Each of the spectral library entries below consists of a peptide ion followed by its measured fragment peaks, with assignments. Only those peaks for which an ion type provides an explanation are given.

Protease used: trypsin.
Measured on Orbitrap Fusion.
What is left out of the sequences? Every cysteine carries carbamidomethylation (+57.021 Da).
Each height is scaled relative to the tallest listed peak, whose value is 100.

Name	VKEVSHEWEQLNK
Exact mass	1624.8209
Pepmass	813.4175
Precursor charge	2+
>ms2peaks
225.098;7% = SH internal
228.133;9% = LN internal
228.170;33% = b2
244.128;18% = y2-NH3
261.155;100% = y2
339.202;24% = b3-H2O
357.213;59% = b3
374.239;29% = y3
485.272;10% = y4-NH3
502.298;25% = y4
585.781;7% = y9^2
626.798;9% = b10^2
631.335;7% = y5
680.375;10% = b6
690.826;15% = y11-H2O^2
691.332;21% = y11-NH3^2
699.834;35% = y11^2
763.879;9% = y12^2
804.905;27% = precursor-NH3^2
809.407;23% = b7
817.423;30% = y6
946.462;26% = y7
1083.528;34% = y8
1124.535;23% = b9
1153.530;9% = y9-NH3
1170.554;52% = y9
1252.588;34% = b10
1269.609;28% = y10
1365.669;28% = b11
1381.649;18% = y11-NH3
1398.666;30% = y11
1479.723;8% = b12
How sure: 99%

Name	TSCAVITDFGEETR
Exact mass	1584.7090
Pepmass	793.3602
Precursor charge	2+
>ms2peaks
120.080;14% = immonium F
133.042;35% = immonium C(cam)
175.118;25% = y1
189.086;8% = b2
204.079;10% = CA-CO internal
215.138;7% = IT internal
232.073;15% = CA internal
276.166;9% = y2
319.106;9% = SCA internal
331.105;12% = b3-H2O
331.141;13% = CAV internal
349.112;13% = b3
420.152;26% = b4
519.220;11% = b5
738.338;63% = y6
853.374;30% = y7
954.404;84% = y8
1067.493;100% = y9
1166.573;43% = y10
1237.588;11% = y11
How sure: 99%

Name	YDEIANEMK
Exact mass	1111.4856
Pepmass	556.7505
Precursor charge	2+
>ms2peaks
157.133;7% = IA-CO internal
158.092;9% = AN-CO internal
185.127;6% = IA internal
186.086;11% = AN internal
217.081;8% = DE-CO internal
244.092;14% = NE internal
245.075;22% = DE internal
251.102;83% = a2
278.152;43% = y2
279.097;100% = b2
315.129;35% = ANE internal
358.162;9% = DEI internal
389.184;36% = y3-H2O
407.195;13% = y3
408.140;41% = b3
428.213;9% = EIAN internal
446.169;10% = ANEM internal
521.236;41% = y4
592.274;98% = y5
705.355;39% = y6
816.378;9% = y7-H2O
834.407;41% = y7
949.427;64% = y8
How sure: 99%

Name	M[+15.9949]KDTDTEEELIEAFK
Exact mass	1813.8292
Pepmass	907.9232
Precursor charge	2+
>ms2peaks
212.139;77% = b2-CH4SO
215.139;20% = EL-CO internal
243.132;28% = EL internal
276.137;66% = b2
294.181;70% = y2
327.166;26% = b3-CH4SO
365.217;72% = y3
391.166;29% = b3
494.262;100% = y4
604.750;27% = b10^2
607.343;26% = y5
898.915;84% = precursor-H2O^2
978.512;31% = y8
1208.602;36% = y10
1323.632;31% = y11
1539.711;38% = y13
How sure: 99%

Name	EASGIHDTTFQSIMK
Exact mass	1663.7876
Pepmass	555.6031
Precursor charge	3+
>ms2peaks
173.092;50% = a2
183.077;59% = b2-H2O
198.088;11% = ASG-H2O internal
216.098;13% = ASG internal
270.107;15% = b3-H2O
278.152;100% = y2
311.171;19% = QSI-H2O internal
329.183;17% = QSI internal
377.200;16% = y6^2
391.239;13% = y3
478.271;74% = y4
577.273;59% = b6-H2O
589.303;72% = y5-NH3
604.296;24% = y10^2
604.793;24% = y10^2 iso1
606.330;67% = y5
692.302;42% = b7-H2O
753.399;58% = y6
768.384;14% = y14^2
793.352;48% = b8-H2O
1070.525;17% = y9
How sure: 99%

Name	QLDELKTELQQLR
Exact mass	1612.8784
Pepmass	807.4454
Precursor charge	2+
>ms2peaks
175.119;34% = y1
214.155;30% = a2
224.138;6% = b2-H2O
225.123;9% = b2-NH3
242.149;11% = b2
245.077;23% = DE internal
288.203;8% = y2
340.148;12% = b3-NH3
357.173;7% = b3
416.264;6% = y3
468.210;22% = b4-H2O
469.194;6% = b4-NH3
508.301;9% = y8^2
544.320;12% = y4
657.403;7% = y5
786.447;20% = y6
798.440;60% = precursor-H2O^2
798.935;100% = precursor-NH3^2
887.495;74% = y7
1015.590;38% = y8
1128.675;33% = y9
1372.734;29% = y11
How sure: 99%